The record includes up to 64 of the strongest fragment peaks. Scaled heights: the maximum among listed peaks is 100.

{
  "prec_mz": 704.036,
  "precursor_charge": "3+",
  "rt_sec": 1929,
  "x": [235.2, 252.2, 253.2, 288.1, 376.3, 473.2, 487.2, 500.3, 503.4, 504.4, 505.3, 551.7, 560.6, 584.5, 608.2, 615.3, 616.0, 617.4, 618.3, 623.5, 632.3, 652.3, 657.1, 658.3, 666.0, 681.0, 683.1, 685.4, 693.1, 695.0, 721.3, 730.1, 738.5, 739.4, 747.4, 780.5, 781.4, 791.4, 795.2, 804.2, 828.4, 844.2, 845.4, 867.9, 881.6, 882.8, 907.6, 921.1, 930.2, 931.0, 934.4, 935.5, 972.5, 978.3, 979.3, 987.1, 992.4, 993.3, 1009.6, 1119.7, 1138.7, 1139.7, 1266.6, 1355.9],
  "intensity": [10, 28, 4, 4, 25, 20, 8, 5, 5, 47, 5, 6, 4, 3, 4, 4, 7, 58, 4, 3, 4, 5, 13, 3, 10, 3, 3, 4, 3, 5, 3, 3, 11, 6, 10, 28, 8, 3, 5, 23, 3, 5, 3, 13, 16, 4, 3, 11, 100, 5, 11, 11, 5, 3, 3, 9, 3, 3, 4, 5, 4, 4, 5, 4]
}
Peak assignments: y1 +K[+229.1629] at 376.3, y2 +Q at 504.4, y3 +L at 617.4, y4 +Y at 780.5, y5 +T at 881.6, y6 +Q at 1009.6, y7 +E at 1138.7, y8 +Q at 1266.6, y14++ at 930.2, y15++ +N at 987.1, b2 +HN at 252.2, b9 at 972.5, b11++ +EQ at 615.3, b12++ +T at 666.0, b13++ +Y at 747.4, b14++ +L at 804.2, b15++ +Q at 867.9, y14-H2O++ at 921.1, b6-H2O at 632.3, b13-H2O++ at 738.5, b12-H2O++ or b12-NH3++ at 657.1, y3 isotope at 618.3
Plausible peptides:
  HNPTVTGHQEQTYLQK[+229.1629] [almost certain]
Modified residues: a TMT 6/10/11-plex tag on K16 | Molecular formula: C89[13C]4H145N26[15N]O29 | Bond coverage: 10 of 15 | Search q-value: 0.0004 | From protein: La-related protein 4 (LARP4, Q71RC2) | Residues: 413-428 | Protein's organism: Homo sapiens

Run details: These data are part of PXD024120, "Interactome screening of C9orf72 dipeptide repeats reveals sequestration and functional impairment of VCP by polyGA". The sample comes from Homo sapiens. Experimental condition: strain: HEK293T; material: cells; extract: streptavidin pull-down of biotinylated proteins; mixed conditions: BioID2 alone, BioID2-polyGP, -polyGA, -polyPA, -polyGR, -polyPR, pools. The digestion used trypsin. Precursors were fragmented using CID; instrument: Orbitrap Fusion Lumos. MS2 resolution: low (0.5 m/z tolerance).